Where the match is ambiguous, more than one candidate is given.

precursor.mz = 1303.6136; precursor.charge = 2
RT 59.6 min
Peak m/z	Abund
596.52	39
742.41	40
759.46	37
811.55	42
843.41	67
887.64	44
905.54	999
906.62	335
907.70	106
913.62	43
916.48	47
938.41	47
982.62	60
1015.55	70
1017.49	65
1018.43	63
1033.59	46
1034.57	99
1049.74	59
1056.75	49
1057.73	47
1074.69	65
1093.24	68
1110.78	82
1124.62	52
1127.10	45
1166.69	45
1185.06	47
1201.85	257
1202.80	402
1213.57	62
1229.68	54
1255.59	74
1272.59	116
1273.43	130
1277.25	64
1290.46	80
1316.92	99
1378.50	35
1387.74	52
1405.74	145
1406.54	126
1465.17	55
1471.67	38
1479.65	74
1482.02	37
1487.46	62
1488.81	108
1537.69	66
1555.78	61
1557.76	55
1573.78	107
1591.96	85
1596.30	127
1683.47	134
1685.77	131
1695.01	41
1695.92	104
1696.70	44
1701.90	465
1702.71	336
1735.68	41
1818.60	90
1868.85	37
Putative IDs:
1) TLFFC[+57.0215]QDSQYDPAQPSFSNILK (90%)
Chemical formula: C118H172N28O37S; Theoretical neutral mass: 2605.2159 Da; Matched intensity: 53%; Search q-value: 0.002; Protein match: Uncharacterized protein (ACA1_023990, L8GI20); Protein positions: 20-41; Taxon: Acanthamoeba castellanii; Observed mass: 2605.213 Da; Cleavage: one end was not made by the enzyme; Stretches of unproven order: T1-F4, C5-D7, S8-Y10, P12-A13, P15-K22
Assigned peaks: y8-H2O (887.64), y8 (905.54), y8 M+1 (906.62), b8-NH3 (982.62), y9-H2O (1015.55), y9 (1033.59), y18^2 (1049.74), b9-NH3 (1110.78), y11 (1201.85), b10-H2O (1272.59), b10-NH3 (1273.43), b10 (1290.46), y12 (1316.92), b11-H2O (1387.74), b11 (1405.74), b13-H2O (1555.78), b13 (1573.78), y15 (1695.01), b14 (1701.90), b14 M+1 (1702.71), b16-NH3 (1868.85)

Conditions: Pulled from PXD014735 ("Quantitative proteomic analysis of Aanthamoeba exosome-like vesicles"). The sample was obtained from Acanthamoeba castellanii. The study characterises extracellular vesicles released by the free-living amoeba Acanthamoeba castellanii and tests their effects on host cells. Vesicles purified from culture supernatant were profiled by label-free LC-MS/MS proteomics in a single run. Proteolysis: trypsin. Setup: LTQ Orbitrap, CID. Fragment m/z values are accurate only to about 0.5.